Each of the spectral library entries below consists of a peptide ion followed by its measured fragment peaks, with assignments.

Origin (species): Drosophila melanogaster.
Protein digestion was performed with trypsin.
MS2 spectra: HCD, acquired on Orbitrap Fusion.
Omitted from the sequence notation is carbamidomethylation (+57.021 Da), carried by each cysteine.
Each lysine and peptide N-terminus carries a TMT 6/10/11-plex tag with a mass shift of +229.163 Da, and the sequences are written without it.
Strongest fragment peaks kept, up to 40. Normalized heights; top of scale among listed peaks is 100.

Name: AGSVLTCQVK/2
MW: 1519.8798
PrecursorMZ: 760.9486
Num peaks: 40
110.07 13
186.15 9
227.96 15
227.97 13
230.17 100 intact tag
244.17 13
273.21 11 a1
301.21 13 b1
306.40 7
358.23 16 b2
376.27 47 y1
417.27 11 a3
445.26 43 b3
473.33 8
475.35 15 y2
516.33 21 a4
544.33 43 b4
603.40 11 y3
617.85 7
657.41 35 b5
758.46 17 b6
763.43 19 y4
807.85 7
863.48 10
864.48 24 y5
918.49 7 b7
935.52 10
977.56 29 y6
1018.56 12 a8
1046.55 23 b8
1076.63 8 y7
1095.94 8
1145.62 19 b9
1220.69 14 y9
1291.72 9
1362.76 53
1365.76 18
1366.77 31
1386.81 7
1491.61 8
Match confidence: very strong

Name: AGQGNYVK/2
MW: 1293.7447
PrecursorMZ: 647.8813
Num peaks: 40
110.07 17
113.61 7
136.08 9 immonium Y
173.15 9
175.16 9
227.96 24
230.17 100 intact tag
273.21 10 a1
289.06 9
301.21 30 b1
328.73 7
343.25 11
358.23 11 b2
369.19 16
376.28 47 y1
475.34 24 y2
486.29 17 b3
488.75 8
570.38 13
595.35 29
607.35 7
629.36 8 a5
639.37 19 p-NH3^2
641.42 15
657.35 23 b5
792.42 19 a6
809.47 16 y5
820.41 17 b6
867.40 7
919.48 22 b7
994.55 11 y7
1031.56 9
1065.59 9
1119.60 9
1120.44 9
1136.63 30
1137.62 48
1139.63 21
1140.63 30
1210.69 9
Match confidence: very strong

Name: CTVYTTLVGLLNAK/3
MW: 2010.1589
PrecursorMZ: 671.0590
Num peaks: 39
110.07 30
122.26 16
133.96 16
134.24 17
135.91 15
136.08 61 immonium Y
147.12 14
160.20 15
164.54 18
227.96 83
230.17 34 intact tag
246.10 15
281.66 17
376.28 50 y1
447.31 39 y2
460.23 61
469.24 40
513.19 15
561.36 100 y3
570.24 15
576.29 18
590.32 75 b3
611.49 15
627.34 18
633.10 16
674.44 27 y4
753.38 36 b4
836.42 20 b5-H2O
844.55 21 y6
854.43 28 b5
937.46 60 b6-H2O
945.49 17
955.47 36 b6
1068.56 21 b7
1077.26 17
1242.21 18
1491.62 19
1665.68 20
2059.67 20
Match confidence: very strong

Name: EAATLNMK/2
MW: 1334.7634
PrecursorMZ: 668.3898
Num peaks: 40
110.07 6
173.15 6
176.16 6
188.16 10
227.96 6
230.17 100 intact tag
331.22 27 a1
346.18 13
359.21 42 b1
376.27 39 y1
402.25 12 a2
430.25 37 b2
473.29 7 a3
501.29 34 b3
507.32 23 y2
558.31 7
572.40 10
574.34 8 a4
584.32 8 b4-H2O
602.33 45 b4
621.36 32 y3
659.38 10 p-H2O^2
659.87 7 p-NH3^2
697.41 7 b5-H2O
715.42 27 b5
734.44 17 y4
801.47 7 a6
829.46 31 b6
835.49 21 y5
906.53 15 y6
960.50 10 b7
977.57 22 y7
978.51 9
1106.61 9
1160.63 11
1161.62 8
1177.64 39
1178.64 44
1180.65 19
1181.65 25
Match confidence: very strong

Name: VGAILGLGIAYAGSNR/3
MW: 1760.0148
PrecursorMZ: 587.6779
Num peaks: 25
136.08 27 immonium Y
159.00 14
171.11 21 internal-LG
175.12 27 y1
207.11 16
227.96 65
307.56 17
325.27 15
361.80 17
378.48 16
433.21 17 y4
457.30 27 b3
504.25 44 y5
570.38 79 b4
578.67 16
667.31 25 y6
683.46 25 b5
694.92 40
738.35 71 y7
740.49 100 b6
910.59 82 b8
937.86 18
1370.74 20
1555.59 21
1557.19 19
Match confidence: very strong